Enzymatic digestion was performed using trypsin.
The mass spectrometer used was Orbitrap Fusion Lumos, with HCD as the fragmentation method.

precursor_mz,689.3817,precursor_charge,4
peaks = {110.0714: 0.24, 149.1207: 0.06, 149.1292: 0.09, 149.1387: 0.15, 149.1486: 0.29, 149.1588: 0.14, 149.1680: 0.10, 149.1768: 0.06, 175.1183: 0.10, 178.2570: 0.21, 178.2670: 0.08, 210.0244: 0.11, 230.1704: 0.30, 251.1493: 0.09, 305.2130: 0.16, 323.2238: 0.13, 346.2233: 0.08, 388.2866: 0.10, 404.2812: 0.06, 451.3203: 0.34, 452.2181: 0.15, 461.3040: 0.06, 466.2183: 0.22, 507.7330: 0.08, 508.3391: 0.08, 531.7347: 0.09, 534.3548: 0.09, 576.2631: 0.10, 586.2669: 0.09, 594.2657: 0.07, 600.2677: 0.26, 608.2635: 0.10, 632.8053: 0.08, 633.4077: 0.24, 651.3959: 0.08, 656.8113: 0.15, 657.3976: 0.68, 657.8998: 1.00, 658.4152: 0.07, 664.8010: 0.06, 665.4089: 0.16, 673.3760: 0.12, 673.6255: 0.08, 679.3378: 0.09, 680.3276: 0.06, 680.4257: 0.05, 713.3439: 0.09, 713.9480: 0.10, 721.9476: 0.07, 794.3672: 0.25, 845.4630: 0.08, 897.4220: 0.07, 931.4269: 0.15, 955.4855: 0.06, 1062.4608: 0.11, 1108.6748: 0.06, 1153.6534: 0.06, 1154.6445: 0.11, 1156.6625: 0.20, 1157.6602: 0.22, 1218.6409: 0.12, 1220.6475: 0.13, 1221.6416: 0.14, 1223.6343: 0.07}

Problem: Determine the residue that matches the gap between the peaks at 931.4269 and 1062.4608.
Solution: Taking the difference yields 131.0339, in agreement with methionine (M), residue mass 131.0405.

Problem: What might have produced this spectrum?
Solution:
* [+304.2071]-C[+57.0215]VDDHMHLIPTM[+15.9949]TK[+304.2071]K[+304.2071] (99%)

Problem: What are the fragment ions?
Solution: immonium H at 110.07 | tag ion at 305.21 | y1 at 451.32 | b5^2 at 466.22 | b6^2 at 531.73 | b7^2 at 600.27 | y6-64^2 at 633.41 | b8^2 at 656.81 | y6^2 at 665.41 | precursor-64^4 at 673.38 | precursor-64^4 M+1 at 673.63 | b3 at 679.34 | b9^2 at 713.34 | y7^2 at 721.95 | b4 at 794.37 | b5 at 931.43 | b6 at 1062.46

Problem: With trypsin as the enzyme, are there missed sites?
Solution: Number missed: 1, directly after K14.

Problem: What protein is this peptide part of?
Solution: Protein FAM136A (Fam136a, Q9CR98), residues 114 to 128.